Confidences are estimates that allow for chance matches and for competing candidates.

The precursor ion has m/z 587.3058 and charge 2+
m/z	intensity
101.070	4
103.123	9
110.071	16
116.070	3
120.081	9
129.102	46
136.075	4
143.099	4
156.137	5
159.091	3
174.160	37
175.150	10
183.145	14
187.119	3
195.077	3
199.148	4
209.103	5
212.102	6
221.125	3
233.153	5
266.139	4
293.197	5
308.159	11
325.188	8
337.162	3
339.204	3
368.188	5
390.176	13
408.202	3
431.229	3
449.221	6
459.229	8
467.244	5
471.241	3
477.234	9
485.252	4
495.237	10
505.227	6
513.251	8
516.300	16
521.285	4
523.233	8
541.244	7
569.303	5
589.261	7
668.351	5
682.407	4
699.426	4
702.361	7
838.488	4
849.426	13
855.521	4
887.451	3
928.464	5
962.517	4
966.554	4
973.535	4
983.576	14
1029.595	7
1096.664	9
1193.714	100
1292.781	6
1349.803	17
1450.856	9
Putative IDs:
#1 NPLFLAQHAY (confident)
Modified residues: none | Calculated monoisotopic mass: 1172.5978 Da | Matched intensity: 18% | Cleavages seen: 5 of 9 | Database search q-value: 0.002
Matched peaks: 101.07 = imm(Q), 110.07 = imm(H), 120.08 = imm(F), 136.08 = imm(Y), 195.08 = b2-NH3, 212.10 = b2, 308.16 = b3-NH3, 325.19 = b3, 390.18 = y3, 589.26 = y5, 702.36 = y6, 849.43 = y7, 962.52 = y8

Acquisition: Peptides were produced with trypsin as the protease.